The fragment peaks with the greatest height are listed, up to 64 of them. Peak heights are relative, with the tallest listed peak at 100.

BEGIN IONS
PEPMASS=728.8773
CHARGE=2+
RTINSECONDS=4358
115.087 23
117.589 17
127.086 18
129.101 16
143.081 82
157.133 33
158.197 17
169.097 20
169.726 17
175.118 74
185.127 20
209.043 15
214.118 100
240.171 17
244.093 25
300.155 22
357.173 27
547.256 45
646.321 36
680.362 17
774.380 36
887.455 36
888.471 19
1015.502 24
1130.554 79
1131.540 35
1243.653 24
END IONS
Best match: AAAIDQLQVWADR
Assignment confidence: 99%
Modified residues: none
Monoisotopic mass: 1455.7470 Da
Precursor mass error: -4.8 ppm
Intensity explained: 74%
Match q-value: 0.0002
From protein: Signal recognition particle receptor FtsY (ftsY, A0A0K2GIP2)
Residues: 145-157
Protein's organism: Nitrospira moscoviensis
Order taken from the database: D5-Q6, W10-D12
Marked peaks:
mz,ion
115.087,a2
143.081,b2
157.133,int(AI-CO)
175.118,y1
185.127,int(AI)
214.118,b3
244.093,int(DQ)
300.155,int(AID)
357.173,int(IDQ)
547.256,y4
646.321,y5
774.380,y6
887.455,y7
1130.554,y9
1243.653,y10

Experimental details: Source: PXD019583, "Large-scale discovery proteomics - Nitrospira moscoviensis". Sample source (organism): Nitrospira moscoviensis. Conditions of this sample: run type: fraction series; strain: M-1; genome: NZ_CP011801.1; material: cells; medium: NOB mineral salts medium with nitrite; setting: membrane bioreactor, steady state; extract: soluble protein fraction, high pH reversed-phase fractionated; fraction: high pH fraction 5. Cleaved with trypsin. The data come from Q Exactive.